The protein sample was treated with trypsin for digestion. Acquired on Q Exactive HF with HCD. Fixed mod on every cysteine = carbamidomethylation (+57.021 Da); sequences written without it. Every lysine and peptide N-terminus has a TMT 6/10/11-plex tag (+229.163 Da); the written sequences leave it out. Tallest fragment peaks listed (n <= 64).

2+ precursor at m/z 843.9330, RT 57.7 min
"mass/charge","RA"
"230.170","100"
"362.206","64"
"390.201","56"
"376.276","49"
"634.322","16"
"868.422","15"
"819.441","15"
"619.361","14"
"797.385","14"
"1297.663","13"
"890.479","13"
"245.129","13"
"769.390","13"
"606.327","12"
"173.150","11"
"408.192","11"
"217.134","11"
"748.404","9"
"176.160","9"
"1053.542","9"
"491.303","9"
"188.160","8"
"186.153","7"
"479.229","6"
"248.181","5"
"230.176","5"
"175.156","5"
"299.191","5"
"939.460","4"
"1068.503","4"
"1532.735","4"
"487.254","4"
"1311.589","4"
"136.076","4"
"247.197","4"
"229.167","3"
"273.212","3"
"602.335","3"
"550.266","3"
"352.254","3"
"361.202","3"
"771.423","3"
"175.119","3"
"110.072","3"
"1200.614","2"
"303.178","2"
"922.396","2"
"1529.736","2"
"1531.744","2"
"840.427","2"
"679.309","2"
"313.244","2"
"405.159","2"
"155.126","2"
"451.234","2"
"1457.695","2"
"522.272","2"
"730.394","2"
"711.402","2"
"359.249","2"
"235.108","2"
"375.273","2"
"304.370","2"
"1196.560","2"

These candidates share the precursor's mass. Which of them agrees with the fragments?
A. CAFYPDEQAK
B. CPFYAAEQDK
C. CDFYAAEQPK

CPFYAAEQDK, option B. In terms of matched b and y ions, the counts are 6 for A, 18 for B and 4 for C.

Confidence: 99%
Peak identities:
immonium Y	136.076
int PF-CO	217.134
whole tag	230.170
int YA	235.108
int PF	245.129
y1-NH3	359.249
a1	362.206
y1	376.276
b1	390.201
int PFY	408.192
int PFYA	479.229
b2	487.254
y2	491.303
int PFYAA	550.266
y3-NH3	602.335
a3	606.327
y3	619.361
b3	634.322
int PFYAAE	679.309
y4-H2O	730.394
y4	748.404
a4	769.390
b4	797.385
y5	819.441
a5	840.427
b5	868.422
y6	890.479
b6	939.460
y7	1053.542
b7	1068.503
b8	1196.560
y8	1200.614
y9	1297.663
b9	1311.589